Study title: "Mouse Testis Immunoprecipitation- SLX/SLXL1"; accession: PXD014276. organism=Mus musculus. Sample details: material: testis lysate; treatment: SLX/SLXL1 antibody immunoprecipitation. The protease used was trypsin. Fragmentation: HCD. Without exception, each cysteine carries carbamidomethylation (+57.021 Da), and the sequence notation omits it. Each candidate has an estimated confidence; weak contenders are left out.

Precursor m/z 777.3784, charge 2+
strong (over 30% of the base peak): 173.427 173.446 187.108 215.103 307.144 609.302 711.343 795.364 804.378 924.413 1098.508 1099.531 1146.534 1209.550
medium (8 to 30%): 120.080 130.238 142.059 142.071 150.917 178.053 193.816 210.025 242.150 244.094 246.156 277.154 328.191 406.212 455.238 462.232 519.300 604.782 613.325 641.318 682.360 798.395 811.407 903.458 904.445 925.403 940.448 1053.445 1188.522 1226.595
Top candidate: DVLQGTEEYLVCK (99%)
Mods: only the fixed ones | Explained intensity: 43% | Cleavages seen: 9 of 12 | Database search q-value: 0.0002 | Observed mass: 1552.742 Da | Order not fixed by the main ion series: D1-V2, G5-T6, C12-K13
Interpreted peaks: 1098.508 is y9, 187.108 is a2, 215.103 is b2, 307.144 is y2, 1209.550 is y10-NH3, 711.343 is y12-NH3²⁺, 519.300 is y4, 406.212 is y3, 682.360 is y5, 940.448 is y7, 811.407 is y6, 1226.595 is y10, 242.150 is internal LQ, 328.191 is b3, 277.154 is internal YL, 604.782 is y10-H2O²⁺
Probable co-eluting peptide: AFVHWYVGEGMEEGEFSEAR [z=3] - 246.156 is y2, 462.232 is y4, 609.302 is y5, 641.318 is b5, 795.364 is y7, 903.458 is b7, 924.413 is y8, 1053.445 is y9, 1146.534 is b10